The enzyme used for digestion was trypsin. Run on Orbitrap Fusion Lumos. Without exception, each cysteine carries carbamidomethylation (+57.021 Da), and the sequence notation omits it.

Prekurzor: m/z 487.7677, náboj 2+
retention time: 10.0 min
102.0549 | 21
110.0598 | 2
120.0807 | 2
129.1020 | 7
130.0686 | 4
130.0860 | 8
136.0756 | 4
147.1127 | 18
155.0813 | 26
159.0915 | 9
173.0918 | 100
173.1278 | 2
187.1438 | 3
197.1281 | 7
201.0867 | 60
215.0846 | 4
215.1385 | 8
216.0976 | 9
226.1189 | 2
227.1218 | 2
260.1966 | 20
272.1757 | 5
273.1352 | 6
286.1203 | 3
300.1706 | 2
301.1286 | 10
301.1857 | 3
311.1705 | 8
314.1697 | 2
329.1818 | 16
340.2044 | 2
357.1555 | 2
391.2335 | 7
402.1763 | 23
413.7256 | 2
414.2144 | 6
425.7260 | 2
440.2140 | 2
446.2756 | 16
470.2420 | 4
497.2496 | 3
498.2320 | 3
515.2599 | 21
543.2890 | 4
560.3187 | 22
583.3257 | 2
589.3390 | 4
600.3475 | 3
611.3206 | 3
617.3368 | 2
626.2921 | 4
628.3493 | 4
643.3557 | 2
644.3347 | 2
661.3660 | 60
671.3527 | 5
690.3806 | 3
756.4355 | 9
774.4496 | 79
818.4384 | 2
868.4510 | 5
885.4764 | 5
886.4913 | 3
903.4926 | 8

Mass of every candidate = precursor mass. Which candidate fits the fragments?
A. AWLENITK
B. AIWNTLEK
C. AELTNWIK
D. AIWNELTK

Candidate C.

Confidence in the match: firm, 99%
Matched peaks:
y_1 147.1127
y_2 260.1966
y_3 446.2756
y_4 560.3187
y_5 661.3660
y_6 774.4496
y_7 903.4926
b_2 201.0867
b_3 314.1697
y_1-H2O 129.1020
y_1-NH3 130.0860
y_4-NH3 543.2890
y_5-H2O 643.3557
y_5-NH3 644.3347
y_6-H2O 756.4355
y_7-H2O 885.4764
a_2 173.0918
internal LT-CO 187.1438
internal LT-H2O 197.1281
internal LT 215.1385
internal TN 216.0976
internal WI-CO 272.1757
internal NW-CO 273.1352
internal WI 300.1706
internal NW 301.1286
internal LTN-H2O 311.1705
internal LTN 329.1818
internal TNW 402.1763
internal NWI 414.2144
internal LTNW 515.2599
imm(E) 102.0549
imm(W) 159.0915